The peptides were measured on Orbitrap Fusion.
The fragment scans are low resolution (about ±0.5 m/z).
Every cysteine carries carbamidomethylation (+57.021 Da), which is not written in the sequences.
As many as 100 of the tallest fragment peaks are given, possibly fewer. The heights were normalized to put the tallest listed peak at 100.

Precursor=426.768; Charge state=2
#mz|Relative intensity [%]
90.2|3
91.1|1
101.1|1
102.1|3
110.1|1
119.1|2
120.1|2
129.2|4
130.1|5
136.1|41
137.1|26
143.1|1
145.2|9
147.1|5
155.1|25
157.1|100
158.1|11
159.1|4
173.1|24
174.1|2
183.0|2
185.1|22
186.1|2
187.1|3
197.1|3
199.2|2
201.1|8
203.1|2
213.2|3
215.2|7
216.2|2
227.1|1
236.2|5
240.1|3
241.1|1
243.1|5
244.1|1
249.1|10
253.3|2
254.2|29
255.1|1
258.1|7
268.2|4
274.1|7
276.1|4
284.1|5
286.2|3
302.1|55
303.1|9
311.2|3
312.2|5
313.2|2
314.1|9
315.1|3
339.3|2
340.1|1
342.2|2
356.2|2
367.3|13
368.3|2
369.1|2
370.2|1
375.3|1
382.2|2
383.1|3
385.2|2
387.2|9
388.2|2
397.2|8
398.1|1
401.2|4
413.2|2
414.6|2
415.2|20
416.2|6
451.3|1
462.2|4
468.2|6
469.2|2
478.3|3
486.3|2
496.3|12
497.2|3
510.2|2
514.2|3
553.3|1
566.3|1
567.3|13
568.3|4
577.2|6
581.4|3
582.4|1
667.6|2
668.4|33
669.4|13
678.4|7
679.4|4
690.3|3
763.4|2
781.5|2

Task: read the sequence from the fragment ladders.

Precursor: m/z 426.768; charge: 2+; neutral mass: 851.521 Da.

y series from the C-terminal end, starting value H2O + H+ (19.018):
y? 155.1: +136.1 = a gap, left open
y? 254.2: +99.1 = V
y? 367.3: +113.1 = L/I
y? 496.3: +129.0 = E
y? 567.3: +71.0 = A
y? 668.4: +101.1 = T
From the end of the y ladder to the whole peptide (MH+): 184.1 = maybe A + L/I, or P + S; order not shown

b series, N-terminal residue first, counted from a proton (1.007):
b2 185.1: +184.1 = maybe A + L/I, or P + S; order not shown
b3 286.2: +101.1 = T

Result: [184.1]TAELV[136.1], incomplete where a mass is shown. Mass does not tell L from I, so L stands for either.

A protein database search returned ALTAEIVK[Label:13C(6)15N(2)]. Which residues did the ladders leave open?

AL accounts for the 184.1 gap (calc. 184.121).
K[Label:13C(6)15N(2)] accounts for the 136.1 gap (calc. 136.109).
Total: 851.521 Da calculated, 851.521 Da from the precursor.

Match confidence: 0.99
Ion assignments: 155.1 is y1, 254.2 is y2, 367.3 is y3, 496.3 is y4, 249.1 is y4^2, 567.3 is y5, 668.4 is y6, 185.1 is b2, 286.2 is b3, 236.2 is y2-H2O, 478.3 is y4-H2O, 268.2 is b3-H2O, 339.3 is b4-H2O, 468.2 is b5-H2O, 581.4 is b6-H2O, 157.1 is a2, 258.1 is a3, 368.3 is y3 isotope, 469.2 is b5-H2O isotope, 497.2 is y4 isotope, 568.3 is y5 isotope, 582.4 is b6-H2O isotope, 669.4 is y6 isotope